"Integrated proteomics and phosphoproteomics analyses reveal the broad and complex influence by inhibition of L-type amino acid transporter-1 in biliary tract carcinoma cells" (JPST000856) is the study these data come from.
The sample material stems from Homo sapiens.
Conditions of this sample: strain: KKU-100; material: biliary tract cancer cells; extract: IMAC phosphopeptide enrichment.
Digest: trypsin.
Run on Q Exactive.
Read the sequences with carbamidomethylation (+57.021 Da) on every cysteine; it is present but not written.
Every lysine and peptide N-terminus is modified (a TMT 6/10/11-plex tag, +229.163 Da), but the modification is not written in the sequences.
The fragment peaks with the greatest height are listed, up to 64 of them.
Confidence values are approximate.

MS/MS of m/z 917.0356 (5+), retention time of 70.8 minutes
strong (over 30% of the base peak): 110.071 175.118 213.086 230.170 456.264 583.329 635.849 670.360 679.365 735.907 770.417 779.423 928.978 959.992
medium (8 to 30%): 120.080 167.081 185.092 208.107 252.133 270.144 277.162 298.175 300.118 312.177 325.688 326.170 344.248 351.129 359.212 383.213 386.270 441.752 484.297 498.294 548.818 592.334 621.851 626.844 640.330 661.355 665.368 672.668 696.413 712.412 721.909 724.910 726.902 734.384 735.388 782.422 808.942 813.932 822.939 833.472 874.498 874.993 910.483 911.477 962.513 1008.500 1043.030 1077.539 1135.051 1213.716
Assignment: RPPSQSLTSSSLSSPDIFDS[Phospho]PS[Phospho]PEEDKEEHISLAHR
Certainty: high
Modified residues: phosphorylation on S20 and phosphorylation on S22 | Chemical formula: C184[13C]8H306N50[15N]2O73P2 | Theoretical neutral mass: 4580.1515 Da | Precursor error: -2.2 ppm | Share of listed intensity explained: 74% | Cleavages seen: 21 of 35
Assignments:
- 679.365: b11++
- 213.086: internal PD
- 670.360: b11-H2O++
- 928.978: b16++
- 583.329: y5+
- 635.849: b10++
- 175.118: y1+
- 779.423: b13++
- 770.417: b13-H2O++
- 735.907: b12++
- 959.992: y14++
- 110.071: immonium H
- 230.170: cleaved tag
- 120.080: immonium F
- 724.910: y10++
- 626.844: b10-H2O++
- 813.932: b14-H2O++
- 386.270: b1+
- 592.334: b9++
- 696.413: y6+
- 548.818: b8++
- 726.902: b12-H2O++
- 300.118: internal SPD
- 833.472: y7+
- 185.092: internal PS
- 822.939: b14++
- 1043.030: y16-H3PO4++
- 326.170: internal PDI
- 383.213: y3+
- 167.081: internal PS-H2O
- 498.294: b7++
- 640.330: y14+++
- 962.513: y8+
- 441.752: b6++
- 312.177: y2+
- 782.422: y11++